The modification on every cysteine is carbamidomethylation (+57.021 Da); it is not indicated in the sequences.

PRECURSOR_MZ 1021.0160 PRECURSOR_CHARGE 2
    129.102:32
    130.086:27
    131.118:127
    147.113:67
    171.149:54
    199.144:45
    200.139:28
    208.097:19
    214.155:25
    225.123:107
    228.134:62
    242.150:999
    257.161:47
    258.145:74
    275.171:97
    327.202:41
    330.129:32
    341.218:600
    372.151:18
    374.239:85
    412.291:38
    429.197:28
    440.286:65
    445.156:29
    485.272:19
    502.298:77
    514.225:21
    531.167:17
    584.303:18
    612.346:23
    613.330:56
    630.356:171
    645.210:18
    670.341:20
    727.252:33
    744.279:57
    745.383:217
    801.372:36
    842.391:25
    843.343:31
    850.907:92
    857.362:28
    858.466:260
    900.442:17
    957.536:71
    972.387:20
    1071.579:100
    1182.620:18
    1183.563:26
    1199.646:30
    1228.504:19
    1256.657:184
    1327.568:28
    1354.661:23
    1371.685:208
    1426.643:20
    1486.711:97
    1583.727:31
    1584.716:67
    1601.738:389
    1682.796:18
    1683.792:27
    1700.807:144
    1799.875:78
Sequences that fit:
1. IQVVN(deam)DN(deam)GQNVLDQQVQK | 0.99
Modified residues: deamidation on N5 and deamidation on N7 | Theoretical neutral mass: 2040.0124 Da | Mass error: +2.5 ppm | Share of listed intensity explained: 91% | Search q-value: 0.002 | Order not shown by the fragments: I1-Q2
Ions assigned: 242.15 [b2+], 341.22 [b3+], 1601.74 [y14+], 858.47 [y7+], 745.38 [y6+], 1371.69 [y12+], 1256.66 [y11+], 630.36 [y5+], 1700.81 [y15+], 225.12 [b2-NH3+], 1071.58 [y9+], 275.17 [y2+], 1486.71 [y13+], 850.91 [y15++], 374.24 [y3+], 1799.88 [y16+], 502.30 [y4+], 258.15 [y2-NH3+], 957.54 [y8+], 1584.72 [y14-NH3+], 147.11 [y1+], 440.29 [b4+], 228.13 [QV internal], 613.33 [y5-NH3+], 171.15 [VV-CO internal], 257.16 [y2-H2O+], 199.14 [VV internal], 327.20 [QVV internal], 412.29 [a4+], 801.37 [y14++], 330.13 [VN(deam)D internal], 129.10 [y1-H2O+], 1583.73 [y14-H2O+], 1199.65 [y10+], 445.16 [VN(deam)DN(deam) internal], 429.20 [VVN(deam)D internal], 200.14 [QV-CO internal], 130.09 [y1-NH3+], 1683.79 [y15-NH3+], 1183.56 [b11+], 842.39 [b8+], 214.16 [a2+], 1354.66 [y12-NH3+], 670.34 [b6+], 485.27 [y4-NH3+], 1182.62 [y10-NH3+], 1682.80 [y15-H2O+], 372.15 [DQQ internal], 900.44 [y16++]

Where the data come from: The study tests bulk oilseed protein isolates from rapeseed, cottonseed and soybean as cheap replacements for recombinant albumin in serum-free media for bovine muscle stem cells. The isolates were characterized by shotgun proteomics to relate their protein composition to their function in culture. Sample details: organism: Brassica napus; material: rapeseed protein isolate; extract: alkaline extraction, acid precipitation, soluble at pH 7.2, ultrafiltration 3 kDa. Protein cleavage by trypsin. The instrument was Orbitrap Exploris 480, and the fragmentation method was HCD.